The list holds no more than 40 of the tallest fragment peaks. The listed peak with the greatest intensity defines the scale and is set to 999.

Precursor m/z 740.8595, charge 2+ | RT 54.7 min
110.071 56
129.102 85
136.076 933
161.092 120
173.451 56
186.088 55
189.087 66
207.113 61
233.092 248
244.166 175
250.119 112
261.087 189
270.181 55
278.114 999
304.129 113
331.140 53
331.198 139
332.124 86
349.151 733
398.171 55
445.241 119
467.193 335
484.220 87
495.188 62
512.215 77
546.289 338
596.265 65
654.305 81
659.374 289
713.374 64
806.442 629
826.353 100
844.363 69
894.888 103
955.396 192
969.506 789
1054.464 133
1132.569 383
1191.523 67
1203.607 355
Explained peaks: y2 (244.166), y3 (331.198), y4 (445.241), y5 (546.289), y6 (659.374), y7 (806.442), y8 (969.506), y9 (1132.569), y10 (1203.607), b2 (278.114), b3 (349.151), b4 (512.215), y1-H2O (129.102), b2-NH3 (261.087), b3-H2O (331.140), b3-NH3 (332.124), b4-NH3 (495.188), a2 (250.119), a4 (484.220), internal NA (186.088), internal AYY (398.171), imm. Y (136.076)
Candidate peptides: {"YNAYYFITNSPK": 0.99}
Formula: C71H97N15O20
Error: +0.7 ppm
Matched intensity: 77%
Backbone bonds with an ion: 9 of 11
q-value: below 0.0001
Organism: Sulfurospirillum multivorans
Neutral mass: 1479.704 Da
Residues the ladder does not order: Y1-N2, P11-K12
Looks chimeric with: TSNETFDSFHVEGDMYQGR (3+), giving b2 (189.087), y5 (654.305), y7 (826.353), y8 (955.396), y9 (1054.464), y10 (1191.523)

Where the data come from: Species in the dataset: Sulfurospirillum multivorans and Sulfurospirillum cavolei NBRC 109482. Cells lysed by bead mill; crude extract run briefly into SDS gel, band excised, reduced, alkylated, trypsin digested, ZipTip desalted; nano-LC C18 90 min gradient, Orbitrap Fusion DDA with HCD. Experimental condition: material: cells; extract: crude extract, short SDS gel cleanup. Enzymatic digestion was performed using trypsin. The fragmentation method was HCD, and the measurements were made on Orbitrap Fusion.